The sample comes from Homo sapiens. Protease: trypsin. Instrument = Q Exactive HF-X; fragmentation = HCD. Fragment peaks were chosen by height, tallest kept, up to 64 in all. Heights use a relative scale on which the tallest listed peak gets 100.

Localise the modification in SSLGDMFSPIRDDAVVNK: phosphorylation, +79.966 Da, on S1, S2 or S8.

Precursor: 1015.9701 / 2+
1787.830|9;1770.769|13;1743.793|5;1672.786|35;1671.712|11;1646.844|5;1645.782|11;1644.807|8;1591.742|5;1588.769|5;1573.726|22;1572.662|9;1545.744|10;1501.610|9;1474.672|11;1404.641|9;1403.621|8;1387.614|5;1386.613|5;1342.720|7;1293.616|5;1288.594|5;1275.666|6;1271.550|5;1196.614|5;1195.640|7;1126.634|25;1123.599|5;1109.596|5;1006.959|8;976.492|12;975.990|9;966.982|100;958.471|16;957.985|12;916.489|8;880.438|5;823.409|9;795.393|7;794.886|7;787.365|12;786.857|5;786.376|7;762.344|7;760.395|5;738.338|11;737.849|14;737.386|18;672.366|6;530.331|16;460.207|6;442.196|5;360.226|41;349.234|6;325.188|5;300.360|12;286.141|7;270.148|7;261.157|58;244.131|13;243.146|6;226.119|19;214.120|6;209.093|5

Result: site S8, SSLGDMFS[Phospho]PIRDDAVVNK. The assignment to S8 agrees with b5 at 460.207, y13 2+ at 786.376 and y15 at 1743.793, while the assignment to S2 does not. Supporting ion data: b5 at 460.207, y13 2+ at 786.376 and y15 at 1743.793. Fit: S8, not S1.

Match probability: 0.99
Fragment ions: int(VN) 214.120, y2-H2O 243.146, y2-NH3 244.131, y2 261.157, b3-H2O 270.148, int(LGD) 286.141, y3 360.226, b5-H2O 442.196, b5 460.207, y5 530.331, y13-H3PO4 2+ 737.386, b14-H3PO4 2+ 737.849, y7 760.395, y13 2+ 786.376, b15-H3PO4 2+ 787.365, y14-H3PO4 2+ 794.886, y14-H3PO4 2+ isotope 795.393, y15-H3PO4 2+ 823.409, y8 916.489, prec-H3PO4 2+ 966.982, prec-H2O 2+ 1006.959, y10-NH3 1109.596, y10 1126.634, y11-H3PO4 1195.640, b11 1271.550, b12-H3PO4 1288.594, y11 1293.616, y12-H3PO4 1342.720, b13-H3PO4 1403.621, b14-H3PO4 1474.672, b13 1501.610, b14 1572.662, b15-H3PO4 1573.726, y14-H3PO4 1588.769, y15-H3PO4 1645.782, b15 1671.712, b16-H3PO4 1672.786, y15 1743.793, b16 1770.769